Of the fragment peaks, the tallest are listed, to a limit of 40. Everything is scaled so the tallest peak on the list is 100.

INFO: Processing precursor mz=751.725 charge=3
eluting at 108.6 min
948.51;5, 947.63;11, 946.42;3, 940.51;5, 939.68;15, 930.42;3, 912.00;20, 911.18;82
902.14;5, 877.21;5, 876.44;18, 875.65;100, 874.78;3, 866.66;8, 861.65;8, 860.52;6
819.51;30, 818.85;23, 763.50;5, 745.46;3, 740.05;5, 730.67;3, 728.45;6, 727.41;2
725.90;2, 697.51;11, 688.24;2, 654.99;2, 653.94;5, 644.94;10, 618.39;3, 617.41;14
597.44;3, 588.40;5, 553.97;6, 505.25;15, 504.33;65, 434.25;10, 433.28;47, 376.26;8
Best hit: [TMT6plex]-EHYSSLC[Carbamidomethyl]SLSDQLAGK[TMT6plex]
Confidence: 0.99
Formula: C91[13C]8H159N23[15N]2O32S
Theoretical neutral mass: 2252.1513 Da
Explained intensity: 76%
Bonds covered: 9 of 15
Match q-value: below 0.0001
Precursor neutral mass: 2252.153 Da
Matched peaks:
376.26 y1
433.28 y2
434.25 y2 isotope
504.33 y3
505.25 y3 isotope
597.44 b8^2
617.41 y4
618.39 y4 isotope
644.94 b9-18^2
653.94 b9^2
697.51 b10^2
727.41 y5-18
745.46 y5
818.85 b12^2
860.52 y6
875.65 b13^2
911.18 b14^2
939.68 b15^2
946.42 b6
947.63 y7
948.51 y7 isotope

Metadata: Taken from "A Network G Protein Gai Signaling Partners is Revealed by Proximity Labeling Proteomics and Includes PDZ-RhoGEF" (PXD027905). The biological source of the sample is Homo sapiens. Digestion was done with trypsin. How were the spectra acquired? On Orbitrap Fusion, using CID. Expect fragment mass errors of up to 0.5 m/z.